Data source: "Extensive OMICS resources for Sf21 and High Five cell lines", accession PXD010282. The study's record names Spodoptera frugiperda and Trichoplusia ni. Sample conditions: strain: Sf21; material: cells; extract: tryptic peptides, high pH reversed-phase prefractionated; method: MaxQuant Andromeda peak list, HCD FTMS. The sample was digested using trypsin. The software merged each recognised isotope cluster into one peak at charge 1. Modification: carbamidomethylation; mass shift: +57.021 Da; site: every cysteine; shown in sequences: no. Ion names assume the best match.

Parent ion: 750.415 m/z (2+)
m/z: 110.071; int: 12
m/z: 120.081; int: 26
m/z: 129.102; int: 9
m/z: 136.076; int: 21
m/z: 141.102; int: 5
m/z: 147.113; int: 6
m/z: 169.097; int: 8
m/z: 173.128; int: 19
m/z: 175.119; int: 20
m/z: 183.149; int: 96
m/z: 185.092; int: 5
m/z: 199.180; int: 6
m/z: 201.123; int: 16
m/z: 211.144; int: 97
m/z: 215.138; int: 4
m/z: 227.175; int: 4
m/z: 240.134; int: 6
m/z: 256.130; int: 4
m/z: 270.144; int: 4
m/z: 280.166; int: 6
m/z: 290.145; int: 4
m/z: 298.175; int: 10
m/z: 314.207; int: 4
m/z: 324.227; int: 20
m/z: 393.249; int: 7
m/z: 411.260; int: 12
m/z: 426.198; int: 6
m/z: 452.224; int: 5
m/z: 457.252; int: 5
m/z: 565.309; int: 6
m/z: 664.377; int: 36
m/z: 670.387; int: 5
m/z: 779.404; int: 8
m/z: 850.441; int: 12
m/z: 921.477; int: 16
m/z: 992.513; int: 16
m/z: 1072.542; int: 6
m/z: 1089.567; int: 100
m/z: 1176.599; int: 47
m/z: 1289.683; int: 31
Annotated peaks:
  136.076 imm Y
  141.102 int(PA-CO)
  169.097 int(PA)
  173.128 int(LS-CO)
  175.119 y1
  183.149 a2
  185.092 int(SP)
  199.180 int(LL-CO)
  201.123 int(LS)
  211.144 b2
  227.175 int(LL)
  240.134 int(PAA)
  256.130 int(SPA)
  280.166 int(LSP-H2O)
  298.175 int(LSP)
  314.207 int(LLS)
  324.227 b3
  393.249 b4-H2O
  411.260 b4
  426.198 int(PAAAD)
  452.224 y3
  565.309 y4
  664.377 y5
  779.404 y6
  850.441 y7
  921.477 y8
  992.513 y9
  1072.542 y10-NH3
  1089.567 y10
  1176.599 y11
  1289.683 y12
ID: PLLSPAAADVLYNR (prob. 0.99)
Explained intensity: 90% | Neutral mass: 1498.815 Da | Residues the ladder does not order: P1-L2, Y12-N13